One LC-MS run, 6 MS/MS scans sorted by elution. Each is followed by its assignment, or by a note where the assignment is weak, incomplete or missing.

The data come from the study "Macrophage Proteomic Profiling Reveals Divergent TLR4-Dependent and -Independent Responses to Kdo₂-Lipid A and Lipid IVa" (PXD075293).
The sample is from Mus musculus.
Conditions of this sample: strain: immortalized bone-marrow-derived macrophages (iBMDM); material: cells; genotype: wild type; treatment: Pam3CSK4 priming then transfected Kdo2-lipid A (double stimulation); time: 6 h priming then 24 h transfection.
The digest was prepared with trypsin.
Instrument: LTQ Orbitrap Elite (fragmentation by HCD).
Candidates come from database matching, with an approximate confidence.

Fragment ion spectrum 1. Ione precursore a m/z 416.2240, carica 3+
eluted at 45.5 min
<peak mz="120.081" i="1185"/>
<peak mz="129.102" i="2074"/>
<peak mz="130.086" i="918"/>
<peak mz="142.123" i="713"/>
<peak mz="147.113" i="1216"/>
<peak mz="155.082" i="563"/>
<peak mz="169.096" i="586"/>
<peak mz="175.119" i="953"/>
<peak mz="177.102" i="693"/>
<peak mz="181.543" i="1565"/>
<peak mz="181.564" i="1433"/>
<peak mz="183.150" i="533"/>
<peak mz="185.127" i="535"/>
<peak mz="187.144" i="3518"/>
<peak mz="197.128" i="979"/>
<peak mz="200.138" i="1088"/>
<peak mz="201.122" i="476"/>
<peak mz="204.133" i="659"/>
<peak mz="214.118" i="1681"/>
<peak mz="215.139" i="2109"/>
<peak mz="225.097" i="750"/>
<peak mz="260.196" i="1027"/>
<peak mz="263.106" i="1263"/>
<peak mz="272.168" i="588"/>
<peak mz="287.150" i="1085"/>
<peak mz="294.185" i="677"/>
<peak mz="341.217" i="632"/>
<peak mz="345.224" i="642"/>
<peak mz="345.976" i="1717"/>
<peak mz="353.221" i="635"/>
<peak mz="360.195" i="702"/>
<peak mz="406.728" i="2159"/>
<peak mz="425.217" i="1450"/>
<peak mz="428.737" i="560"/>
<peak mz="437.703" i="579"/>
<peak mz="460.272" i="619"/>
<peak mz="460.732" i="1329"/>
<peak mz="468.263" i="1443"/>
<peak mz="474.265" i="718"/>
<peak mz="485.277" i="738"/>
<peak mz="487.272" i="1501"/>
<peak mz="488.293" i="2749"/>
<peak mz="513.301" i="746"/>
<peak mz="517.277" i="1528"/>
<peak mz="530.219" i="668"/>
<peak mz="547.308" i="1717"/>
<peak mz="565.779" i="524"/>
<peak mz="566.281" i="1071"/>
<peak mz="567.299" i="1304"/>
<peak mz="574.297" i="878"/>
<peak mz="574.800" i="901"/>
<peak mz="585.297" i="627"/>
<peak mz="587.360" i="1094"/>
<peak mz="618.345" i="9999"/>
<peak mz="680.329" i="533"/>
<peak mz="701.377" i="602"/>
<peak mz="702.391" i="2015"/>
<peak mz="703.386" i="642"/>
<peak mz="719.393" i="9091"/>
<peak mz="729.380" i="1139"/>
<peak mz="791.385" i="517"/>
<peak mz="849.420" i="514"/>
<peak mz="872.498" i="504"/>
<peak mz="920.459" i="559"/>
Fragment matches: 488.29 = y4, 702.39 = y6, 214.12 = b2, 517.28 = y9^2, 425.22 = y7^2, 460.73 = y8^2, 587.36 = y5, 175.12 = y1, 574.80 = y10^2 13C, 574.30 = y10^2, 485.28 = y9-64^2, 294.19 = y5^2, 428.74 = y8-64^2, 920.46 = y8, 565.78 = y10-17^2, 849.42 = y7
Best hit: VNLAM[Oxidation]DVGK[Carbamidomethyl]AR
Assignment confidence: 70%
Close rivals: another sequence or form - 30%
Observed mass: 1245.650 Da

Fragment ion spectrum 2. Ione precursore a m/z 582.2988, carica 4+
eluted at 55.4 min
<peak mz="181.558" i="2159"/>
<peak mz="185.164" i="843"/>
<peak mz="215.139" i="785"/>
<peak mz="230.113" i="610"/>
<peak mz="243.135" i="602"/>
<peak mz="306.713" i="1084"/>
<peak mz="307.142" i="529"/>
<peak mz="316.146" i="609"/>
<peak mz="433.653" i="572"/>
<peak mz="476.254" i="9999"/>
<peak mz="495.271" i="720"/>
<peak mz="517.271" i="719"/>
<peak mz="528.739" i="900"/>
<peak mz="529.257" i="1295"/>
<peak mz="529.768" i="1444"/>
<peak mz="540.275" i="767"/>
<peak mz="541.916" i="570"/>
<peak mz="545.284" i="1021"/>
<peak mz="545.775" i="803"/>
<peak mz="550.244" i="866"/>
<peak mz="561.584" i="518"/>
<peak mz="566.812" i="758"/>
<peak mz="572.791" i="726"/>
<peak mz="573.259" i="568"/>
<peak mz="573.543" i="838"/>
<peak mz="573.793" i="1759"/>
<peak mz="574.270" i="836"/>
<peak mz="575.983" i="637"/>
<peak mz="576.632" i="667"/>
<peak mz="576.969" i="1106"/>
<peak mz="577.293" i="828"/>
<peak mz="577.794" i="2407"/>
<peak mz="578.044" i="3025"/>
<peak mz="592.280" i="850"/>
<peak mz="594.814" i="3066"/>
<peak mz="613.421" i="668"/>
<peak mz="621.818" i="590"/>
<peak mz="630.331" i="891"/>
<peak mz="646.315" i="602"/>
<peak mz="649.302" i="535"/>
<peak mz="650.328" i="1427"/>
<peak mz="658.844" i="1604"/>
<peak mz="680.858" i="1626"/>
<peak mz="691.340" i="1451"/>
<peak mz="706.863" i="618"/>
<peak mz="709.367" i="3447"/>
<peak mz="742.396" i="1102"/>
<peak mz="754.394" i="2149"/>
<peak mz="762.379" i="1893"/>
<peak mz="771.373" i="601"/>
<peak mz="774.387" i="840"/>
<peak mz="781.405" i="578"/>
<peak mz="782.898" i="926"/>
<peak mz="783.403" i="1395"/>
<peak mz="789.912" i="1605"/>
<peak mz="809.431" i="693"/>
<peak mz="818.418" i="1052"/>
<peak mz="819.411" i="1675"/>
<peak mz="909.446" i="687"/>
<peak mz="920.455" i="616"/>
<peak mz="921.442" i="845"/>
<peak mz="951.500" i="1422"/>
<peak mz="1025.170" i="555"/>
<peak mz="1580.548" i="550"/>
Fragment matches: 709.37 = y13^2, 594.81 = y11^2, 578.04 = prec-17^4, 577.79 = prec-18^4, 762.38 = b7, 658.84 = y12^2, 691.34 = b6, 650.33 = y12-17^2, 783.40 = y14^2 13C, 818.42 = y15^2, 545.28 = y10^2, 782.90 = y14^2, 592.28 = b5, 774.39 = y14-17^2, 574.27 = b5-18, 909.45 = b8
Best hit: KTC[Carbamidomethyl]TTVAFTQVNSEDK[Carbamidomethyl]GALAK
Assignment confidence: 20%
Close rivals: KTC[Carbamidomethyl]TTVAFTQVNSE[Carbamidomethyl]DKGALAK - 10%; KTC[Carbamidomethyl]TTVAFTQVNSED[Carbamidomethyl]KGALAK - 10%; another sequence or form - 60%
Positional isomers that this scan does not fully resolve.
Observed mass: 2325.166 Da

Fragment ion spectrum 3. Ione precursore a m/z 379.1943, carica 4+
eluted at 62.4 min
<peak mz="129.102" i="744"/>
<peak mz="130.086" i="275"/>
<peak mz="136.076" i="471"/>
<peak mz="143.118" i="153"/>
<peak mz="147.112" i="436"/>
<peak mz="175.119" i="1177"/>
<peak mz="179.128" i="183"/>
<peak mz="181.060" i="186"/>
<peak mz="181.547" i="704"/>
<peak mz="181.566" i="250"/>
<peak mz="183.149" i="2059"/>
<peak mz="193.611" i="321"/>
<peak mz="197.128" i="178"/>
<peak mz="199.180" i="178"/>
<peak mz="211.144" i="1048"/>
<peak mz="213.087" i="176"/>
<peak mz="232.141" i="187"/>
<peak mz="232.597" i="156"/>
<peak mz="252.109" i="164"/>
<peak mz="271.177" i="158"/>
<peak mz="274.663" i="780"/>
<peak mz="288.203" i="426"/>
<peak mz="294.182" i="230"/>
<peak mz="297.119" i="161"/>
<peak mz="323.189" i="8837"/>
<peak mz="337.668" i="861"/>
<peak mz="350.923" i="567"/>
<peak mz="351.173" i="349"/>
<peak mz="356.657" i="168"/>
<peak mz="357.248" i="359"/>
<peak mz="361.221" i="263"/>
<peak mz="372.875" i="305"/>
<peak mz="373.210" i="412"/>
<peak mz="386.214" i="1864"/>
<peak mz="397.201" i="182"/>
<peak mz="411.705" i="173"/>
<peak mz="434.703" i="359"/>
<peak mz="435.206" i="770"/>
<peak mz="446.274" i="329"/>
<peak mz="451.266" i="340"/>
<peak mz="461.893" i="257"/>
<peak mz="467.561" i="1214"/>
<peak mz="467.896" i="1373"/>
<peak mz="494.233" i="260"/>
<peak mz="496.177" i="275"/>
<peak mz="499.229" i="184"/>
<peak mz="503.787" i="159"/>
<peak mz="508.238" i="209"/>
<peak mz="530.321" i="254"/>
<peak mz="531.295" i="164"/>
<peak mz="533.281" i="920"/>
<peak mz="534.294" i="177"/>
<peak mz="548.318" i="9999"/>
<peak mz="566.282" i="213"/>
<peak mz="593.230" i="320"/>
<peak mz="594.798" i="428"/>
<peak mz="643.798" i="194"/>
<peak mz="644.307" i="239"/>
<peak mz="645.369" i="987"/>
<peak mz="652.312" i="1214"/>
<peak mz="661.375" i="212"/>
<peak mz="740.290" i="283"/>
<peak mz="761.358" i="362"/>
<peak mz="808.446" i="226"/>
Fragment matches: 183.15 = a2, 386.21 = y3, 467.90 = y11^3 13C, 652.31 = y10^2, 467.56 = y11^3, 175.12 = y1, 211.14 = b2, 533.28 = y4, 435.21 = y10^3, 350.92 = y11^4, 594.80 = y9^2, 351.17 = y11^4 13C, 193.61 = y3^2, 593.23 = int(PDGH[Carbamidomethyl]E), 496.18 = int(DGH[Carbamidomethyl]E), 808.45 = y6, 566.28 = y8^2, 661.38 = y5, 643.80 = y10-17^2
Best hit: LPDGH[Carbamidomethyl]EFKFPNR
Assignment confidence: 45%
Close rivals: LPDGHE[Carbamidomethyl]FKFPNR - 25%; another sequence or form - 30%
Positional isomers that this scan does not fully resolve.
Observed mass: 1512.748 Da

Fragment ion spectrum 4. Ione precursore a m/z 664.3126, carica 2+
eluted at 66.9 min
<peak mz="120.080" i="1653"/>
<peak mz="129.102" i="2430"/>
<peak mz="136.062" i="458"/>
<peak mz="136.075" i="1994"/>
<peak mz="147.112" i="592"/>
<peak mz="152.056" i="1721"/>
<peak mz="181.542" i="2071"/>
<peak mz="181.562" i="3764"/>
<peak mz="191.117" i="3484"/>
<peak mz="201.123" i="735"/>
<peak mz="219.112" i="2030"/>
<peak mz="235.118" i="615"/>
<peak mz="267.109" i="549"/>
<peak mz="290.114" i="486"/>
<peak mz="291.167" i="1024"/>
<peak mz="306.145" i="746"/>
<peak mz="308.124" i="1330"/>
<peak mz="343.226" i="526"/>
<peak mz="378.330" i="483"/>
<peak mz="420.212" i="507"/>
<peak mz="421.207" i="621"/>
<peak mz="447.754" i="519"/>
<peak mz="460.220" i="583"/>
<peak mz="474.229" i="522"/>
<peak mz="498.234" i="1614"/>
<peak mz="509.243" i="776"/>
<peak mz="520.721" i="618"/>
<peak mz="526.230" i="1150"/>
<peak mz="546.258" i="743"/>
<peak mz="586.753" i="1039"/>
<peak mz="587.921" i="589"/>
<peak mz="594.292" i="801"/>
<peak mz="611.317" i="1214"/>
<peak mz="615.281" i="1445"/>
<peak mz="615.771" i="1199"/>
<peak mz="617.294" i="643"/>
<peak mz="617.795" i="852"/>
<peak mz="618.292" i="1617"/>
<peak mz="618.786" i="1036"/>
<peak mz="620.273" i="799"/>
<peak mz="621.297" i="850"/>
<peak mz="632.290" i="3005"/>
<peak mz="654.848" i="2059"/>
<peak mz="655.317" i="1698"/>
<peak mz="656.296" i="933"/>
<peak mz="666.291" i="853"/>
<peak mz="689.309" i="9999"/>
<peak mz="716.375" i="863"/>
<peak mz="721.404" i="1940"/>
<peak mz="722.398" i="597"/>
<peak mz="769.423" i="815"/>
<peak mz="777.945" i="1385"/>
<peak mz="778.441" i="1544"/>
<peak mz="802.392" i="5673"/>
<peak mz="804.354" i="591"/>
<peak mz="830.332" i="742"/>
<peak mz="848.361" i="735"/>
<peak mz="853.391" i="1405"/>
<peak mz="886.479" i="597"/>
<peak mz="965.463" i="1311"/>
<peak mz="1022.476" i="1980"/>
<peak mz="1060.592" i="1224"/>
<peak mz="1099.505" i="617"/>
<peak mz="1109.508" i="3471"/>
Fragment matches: 689.31 = y6, 802.39 = y7, 191.12 = a2, 1109.51 = y10, 632.29 = y5, 129.10 = y1-18, 219.11 = b2, 136.08 = immonium Y, 1022.48 = y9, 120.08 = immonium F, 498.23 = a5, 308.12 = int(SGY), 965.46 = y8, 526.23 = b5, 621.30 = b6-18, 620.27 = y11-17^2, 306.15 = b3, 546.26 = y10-18^2, 421.21 = int(SGYL), 147.11 = y1, 474.23 = y8-18^2, 420.21 = y3, 290.11 = int(SGY-18)
Best hit: AFSGYLGPDE[Carbamidomethyl]SK
Assignment confidence: 50%
Close rivals: another sequence or form - 50%
Observed mass: 1326.611 Da

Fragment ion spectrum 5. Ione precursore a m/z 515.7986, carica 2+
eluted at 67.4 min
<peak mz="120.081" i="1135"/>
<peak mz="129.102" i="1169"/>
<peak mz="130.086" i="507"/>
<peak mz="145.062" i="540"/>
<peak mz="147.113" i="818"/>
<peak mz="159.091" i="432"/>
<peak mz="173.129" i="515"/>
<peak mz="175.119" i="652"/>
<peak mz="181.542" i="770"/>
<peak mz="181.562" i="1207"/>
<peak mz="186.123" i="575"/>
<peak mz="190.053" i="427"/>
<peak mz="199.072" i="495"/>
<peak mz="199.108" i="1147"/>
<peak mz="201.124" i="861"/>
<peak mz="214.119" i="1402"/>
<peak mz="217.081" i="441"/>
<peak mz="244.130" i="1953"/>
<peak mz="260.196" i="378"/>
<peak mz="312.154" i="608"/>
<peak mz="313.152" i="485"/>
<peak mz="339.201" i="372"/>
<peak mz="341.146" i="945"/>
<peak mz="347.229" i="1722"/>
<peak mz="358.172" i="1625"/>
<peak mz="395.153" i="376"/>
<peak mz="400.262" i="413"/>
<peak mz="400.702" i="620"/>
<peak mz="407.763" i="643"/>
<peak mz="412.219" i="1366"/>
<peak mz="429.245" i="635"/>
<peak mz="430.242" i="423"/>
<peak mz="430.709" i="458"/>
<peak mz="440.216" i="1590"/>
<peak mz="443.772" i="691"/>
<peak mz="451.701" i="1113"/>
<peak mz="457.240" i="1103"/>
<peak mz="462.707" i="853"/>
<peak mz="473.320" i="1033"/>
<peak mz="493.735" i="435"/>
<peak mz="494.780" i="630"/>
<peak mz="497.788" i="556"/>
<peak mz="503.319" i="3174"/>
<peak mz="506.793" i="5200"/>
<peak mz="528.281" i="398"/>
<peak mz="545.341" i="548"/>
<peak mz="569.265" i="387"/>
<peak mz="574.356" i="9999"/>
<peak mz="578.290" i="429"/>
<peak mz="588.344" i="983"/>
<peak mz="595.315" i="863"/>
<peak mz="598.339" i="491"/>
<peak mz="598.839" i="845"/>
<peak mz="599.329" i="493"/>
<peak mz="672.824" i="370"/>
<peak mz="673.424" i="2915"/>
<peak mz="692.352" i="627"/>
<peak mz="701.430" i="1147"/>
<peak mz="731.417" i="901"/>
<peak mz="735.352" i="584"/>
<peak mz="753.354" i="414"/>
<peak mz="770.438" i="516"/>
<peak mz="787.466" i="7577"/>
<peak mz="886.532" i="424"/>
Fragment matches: 574.36 = y6, 787.47 = y8, 506.79 = prec-18^2, 503.32 = y5, 673.42 = y7, 244.13 = b3, 347.23 = y3, 358.17 = b4, 440.22 = b5-17, 214.12 = int(VN), 129.10 = y1-18, 457.24 = b5, 341.15 = b4-17, 201.12 = int(SL), 147.11 = y1, 443.77 = y9^2, 429.25 = a5, 186.12 = int(VN-28), 145.06 = b2, 770.44 = y8-17, 173.13 = int(SL-28), 130.09 = y1-17, 886.53 = y9, 528.28 = b6, 260.20 = y2
Best hit: SGVNVAGVSLK
Assignment confidence: 99%
Mods: none
Bond coverage: 8 of 10
Protein's organism: Mus musculus
Observed mass: 1029.583 Da

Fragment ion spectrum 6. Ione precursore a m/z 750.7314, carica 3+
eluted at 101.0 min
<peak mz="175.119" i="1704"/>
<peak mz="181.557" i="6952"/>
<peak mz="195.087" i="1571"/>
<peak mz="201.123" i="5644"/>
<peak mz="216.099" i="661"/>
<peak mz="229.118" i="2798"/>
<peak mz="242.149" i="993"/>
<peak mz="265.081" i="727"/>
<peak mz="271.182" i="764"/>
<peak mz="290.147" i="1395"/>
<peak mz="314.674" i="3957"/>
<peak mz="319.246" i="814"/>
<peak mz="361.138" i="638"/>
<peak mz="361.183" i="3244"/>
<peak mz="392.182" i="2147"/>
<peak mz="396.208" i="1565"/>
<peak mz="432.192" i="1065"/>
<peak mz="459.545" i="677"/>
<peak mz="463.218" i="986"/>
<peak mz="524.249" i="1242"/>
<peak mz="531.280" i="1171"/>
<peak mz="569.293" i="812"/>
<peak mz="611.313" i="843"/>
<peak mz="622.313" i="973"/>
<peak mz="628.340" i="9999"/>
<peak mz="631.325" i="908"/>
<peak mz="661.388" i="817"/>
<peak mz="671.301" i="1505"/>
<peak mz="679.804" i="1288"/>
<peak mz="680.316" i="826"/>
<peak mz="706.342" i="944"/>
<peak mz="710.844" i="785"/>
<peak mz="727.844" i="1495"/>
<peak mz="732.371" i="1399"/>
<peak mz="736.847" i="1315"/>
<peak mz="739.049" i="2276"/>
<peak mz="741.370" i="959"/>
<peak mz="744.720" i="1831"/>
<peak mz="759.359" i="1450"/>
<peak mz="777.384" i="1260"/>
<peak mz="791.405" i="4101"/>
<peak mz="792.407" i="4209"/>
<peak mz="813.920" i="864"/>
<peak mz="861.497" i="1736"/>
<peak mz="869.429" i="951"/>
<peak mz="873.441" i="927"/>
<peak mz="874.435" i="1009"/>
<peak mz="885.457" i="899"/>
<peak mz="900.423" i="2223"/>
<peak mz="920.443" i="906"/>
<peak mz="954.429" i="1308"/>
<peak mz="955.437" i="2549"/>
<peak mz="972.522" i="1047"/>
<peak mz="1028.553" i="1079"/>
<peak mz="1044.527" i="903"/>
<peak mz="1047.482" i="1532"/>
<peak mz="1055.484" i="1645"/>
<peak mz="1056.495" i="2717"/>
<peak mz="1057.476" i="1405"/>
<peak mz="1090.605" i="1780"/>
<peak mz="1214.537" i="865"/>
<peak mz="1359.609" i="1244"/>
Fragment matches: 900.42 = b8, 392.18 = b7-18^2, 744.72 = prec-18^3, 1090.61 = y9, 861.50 = y7, 195.09 = b2, 1047.48 = b9, 736.85 = b13-18^2, 524.25 = b9^2, 1028.55 = y17^2, 972.52 = y8-17, 622.31 = b11-18^2, 631.33 = b11^2, 661.39 = y5
Best hit: GHSNIYEVFLTQTVDTLK[Carbamidomethyl]K
Assignment confidence: 25%
Close rivals: GHSNIYEVFLTQTVD[Carbamidomethyl]TLKK - 10%; another sequence or form - 65%
Positional isomers that this scan does not fully resolve.
Observed mass: 2249.172 Da